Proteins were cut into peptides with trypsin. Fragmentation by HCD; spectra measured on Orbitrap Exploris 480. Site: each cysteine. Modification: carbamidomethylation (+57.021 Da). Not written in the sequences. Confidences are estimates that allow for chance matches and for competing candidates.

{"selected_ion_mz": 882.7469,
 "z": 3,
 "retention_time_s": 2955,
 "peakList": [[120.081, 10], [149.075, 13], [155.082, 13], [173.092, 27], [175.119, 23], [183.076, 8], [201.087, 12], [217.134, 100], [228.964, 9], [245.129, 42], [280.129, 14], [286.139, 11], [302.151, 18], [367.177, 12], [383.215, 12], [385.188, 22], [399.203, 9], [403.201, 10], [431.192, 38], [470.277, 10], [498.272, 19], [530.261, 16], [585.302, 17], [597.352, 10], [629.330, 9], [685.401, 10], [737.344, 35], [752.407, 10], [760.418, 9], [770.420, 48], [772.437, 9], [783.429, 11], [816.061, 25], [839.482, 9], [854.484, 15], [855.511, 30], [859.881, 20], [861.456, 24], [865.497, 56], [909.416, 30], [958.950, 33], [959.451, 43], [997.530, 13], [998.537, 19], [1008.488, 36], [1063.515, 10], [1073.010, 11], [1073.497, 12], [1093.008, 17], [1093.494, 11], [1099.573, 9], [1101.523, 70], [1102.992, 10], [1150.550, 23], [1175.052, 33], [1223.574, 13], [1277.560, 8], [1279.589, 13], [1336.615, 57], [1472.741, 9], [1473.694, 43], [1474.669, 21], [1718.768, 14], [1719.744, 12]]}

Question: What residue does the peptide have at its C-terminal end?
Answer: R = arginine.

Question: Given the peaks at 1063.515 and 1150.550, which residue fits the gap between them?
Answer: The difference is 87.035, which corresponds to serine (S), residue mass 87.032.

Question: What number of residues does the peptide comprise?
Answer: Its length is 24 residues.

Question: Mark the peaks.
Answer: 120.08 immonium F, 173.09 a2+, 175.12 y1+, 183.08 b2-H2O+, 201.09 b2+, 217.13 int PF-CO, 245.13 int PF, 280.13 b3-H2O+, 286.14 int GEV, 302.15 int PFG, 383.22 y3+, 431.19 int PFGE, 530.26 int PFGEV, 597.35 y5+, 629.33 int PFGEVV, 737.34 y13++, 760.42 y6+, 859.88 y15++, 861.46 y7+, 909.42 y16++, 958.95 y17++, 959.45 y8-NH3+, 1008.49 y18++, 1063.52 y9+, 1073.01 y19++, 1093.01 y20-NH3++, 1101.52 y20++, 1150.55 y10+, 1175.05 y21++, 1223.57 y22++, 1279.59 y11+, 1336.62 y12+, 1473.69 y13+, 1718.77 y15+

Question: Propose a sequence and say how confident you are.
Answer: EAPFGEVVVNMHGESSDTYTLAHR - secure, 99%

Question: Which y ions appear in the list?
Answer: y1, y3, y5, y6, y7, y9, y10, y11, y12, y13, y15, y16, y17, y18, y19, y20, y21 and y22.

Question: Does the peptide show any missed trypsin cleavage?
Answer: No site was missed.

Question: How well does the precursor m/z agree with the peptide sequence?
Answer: The calculated m/z comes out at 882.7466, for an error of +0.3 ppm.